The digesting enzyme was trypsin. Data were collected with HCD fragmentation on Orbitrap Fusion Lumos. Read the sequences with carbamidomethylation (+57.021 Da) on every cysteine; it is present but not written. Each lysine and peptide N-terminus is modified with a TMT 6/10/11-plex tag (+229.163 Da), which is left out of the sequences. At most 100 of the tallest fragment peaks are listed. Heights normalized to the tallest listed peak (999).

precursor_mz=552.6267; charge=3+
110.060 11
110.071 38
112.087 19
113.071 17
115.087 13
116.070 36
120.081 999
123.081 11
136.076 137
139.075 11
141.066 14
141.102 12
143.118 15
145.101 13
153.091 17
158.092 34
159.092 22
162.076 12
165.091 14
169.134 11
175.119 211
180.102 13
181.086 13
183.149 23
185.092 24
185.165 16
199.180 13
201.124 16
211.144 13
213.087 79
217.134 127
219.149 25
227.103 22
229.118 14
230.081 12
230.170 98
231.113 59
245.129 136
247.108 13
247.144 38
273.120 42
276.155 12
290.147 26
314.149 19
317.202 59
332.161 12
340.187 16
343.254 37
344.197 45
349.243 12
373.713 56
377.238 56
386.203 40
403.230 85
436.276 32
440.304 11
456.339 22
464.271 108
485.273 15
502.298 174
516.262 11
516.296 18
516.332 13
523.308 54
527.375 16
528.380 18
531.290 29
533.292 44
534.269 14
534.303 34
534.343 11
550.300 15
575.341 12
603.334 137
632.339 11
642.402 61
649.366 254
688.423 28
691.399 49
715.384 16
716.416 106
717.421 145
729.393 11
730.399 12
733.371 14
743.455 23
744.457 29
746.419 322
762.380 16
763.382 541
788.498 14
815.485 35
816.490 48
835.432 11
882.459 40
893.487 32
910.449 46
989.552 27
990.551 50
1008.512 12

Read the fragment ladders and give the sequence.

Precursor at m/z 552.6267 and 3+, hence neutral mass 1654.858 Da.

Starting from water plus a proton (19.018), the y series reads from the C-terminus:
y1 175.119: +156.101 = R
y2 290.147: +115.028 = D
y3 403.230: +113.083 = L/I
y4 502.298: +99.068 = V
y5 649.366: +147.068 = F
y6 746.419: +97.053 = P
y7 893.487: +147.068 = F
y8 1008.512: +115.025 = D
From the last y ion to the whole peptide (MH+): 647.35 = residues left unassigned

Beginning at a proton (1.007), read the b ions from the N-terminus:
b1 317.202: +316.195 = S with the terminal +229.16
b2 464.271: +147.069 = F
b ion 763.382: +299.111 = residues left unassigned
b ion 910.449: +147.067 = F

From b 464.271, y 1008.512 and the neutral mass: 184.09 = a gap that could be P + S

These steps get as far as SF{184.09}DFPFVLDR, leaving the gaps open. Any L could be I.

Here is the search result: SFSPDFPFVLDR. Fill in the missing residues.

- SP: calculated 184.085, observed 184.09
Calculated mass 1654.856 Da; observed 1654.858 Da.

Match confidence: 99%
Identified fragments: 175.119 [y(1)]; 290.147 [y(2)]; 403.230 [y(3)]; 502.298 [y(4)]; 649.366 [y(5)]; 746.419 [y(6)]; 373.713 [y(6)(2+)]; 893.487 [y(7)]; 1008.512 [y(8)]; 317.202 [b(1)]; 464.271 [b(2)]; 763.382 [b(5)]; 910.449 [b(6)]; 158.092 [y(1)-NH3]; 273.120 [y(2)-NH3]; 386.203 [y(3)-NH3]; 485.273 [y(4)-NH3]; 632.339 [y(5)-NH3]; 729.393 [y(6)-NH3]; 533.292 [b(3)-H2O]; 436.276 [a(2)]; 523.308 [a(3)]; 882.459 [a(6)]; 185.092 [internal SP]; 201.124 [internal LD-CO]; 213.087 [internal PD]; 217.134 [internal FP-CO]; 219.149 [internal FV-CO]; 229.118 [internal LD]; 245.129 [internal FP]; 247.144 [internal FV]; 314.149 [internal FSP-H2O]; 332.161 [internal FSP]; 344.197 [internal PFV]; 112.087 [R-NH3 immonium]; 120.081 [F immonium]; 230.170 [whole tag]